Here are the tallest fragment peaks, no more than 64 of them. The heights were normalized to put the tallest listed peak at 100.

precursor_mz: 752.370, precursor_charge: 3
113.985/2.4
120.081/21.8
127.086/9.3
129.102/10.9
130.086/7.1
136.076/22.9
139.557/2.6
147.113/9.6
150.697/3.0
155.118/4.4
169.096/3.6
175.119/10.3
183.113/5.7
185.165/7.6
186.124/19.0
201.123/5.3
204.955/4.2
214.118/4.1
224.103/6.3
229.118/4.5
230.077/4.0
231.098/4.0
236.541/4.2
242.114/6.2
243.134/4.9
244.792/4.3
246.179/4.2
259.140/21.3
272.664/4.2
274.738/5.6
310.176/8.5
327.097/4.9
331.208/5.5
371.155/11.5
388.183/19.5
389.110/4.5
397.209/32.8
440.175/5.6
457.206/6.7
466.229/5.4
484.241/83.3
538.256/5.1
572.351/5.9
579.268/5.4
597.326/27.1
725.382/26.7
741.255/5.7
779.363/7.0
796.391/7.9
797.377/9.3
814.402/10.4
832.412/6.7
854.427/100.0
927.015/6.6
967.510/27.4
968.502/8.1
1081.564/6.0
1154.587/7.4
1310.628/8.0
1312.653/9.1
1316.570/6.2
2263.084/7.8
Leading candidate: [Carbamyl]-SKELTTEIDNNIEQISSYK
Match confidence: high, 95%
Other possibilities: none found
Modified residues: carbamylation on the N-terminus | Chemical formula: C95H155N25O38 | Monoisotopic mass: 2254.0965 Da | Explained intensity: 68% | Bond coverage: 12 of 18 | Neutral mass: 2254.088 Da | Order not shown by the fragments: S1-K2, L4-E7, D9-N11
Fragment ions:
854.427	y7
484.241	y4
397.209	y3
967.510	y8
597.326	y5
725.382	y6
136.076	immonium Y
259.140	b2
388.183	b3
371.155	b3-17
129.102	y1-18
814.402	b7-18
147.113	y1
310.176	y2
1310.628	y11
130.086	y1-17
457.206	IDNN internal
832.412	b7
242.114	b2-17
183.113	IS-18 internal
466.229	y4-18
579.268	b10-17^2
201.123	IS internal
243.134	EL internal
229.118	ID internal
230.077	DN internal
231.098	TE internal

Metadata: Organism: Homo sapiens. The proteins underwent trypsin digestion. The spectra were recorded with HCD fragmentation.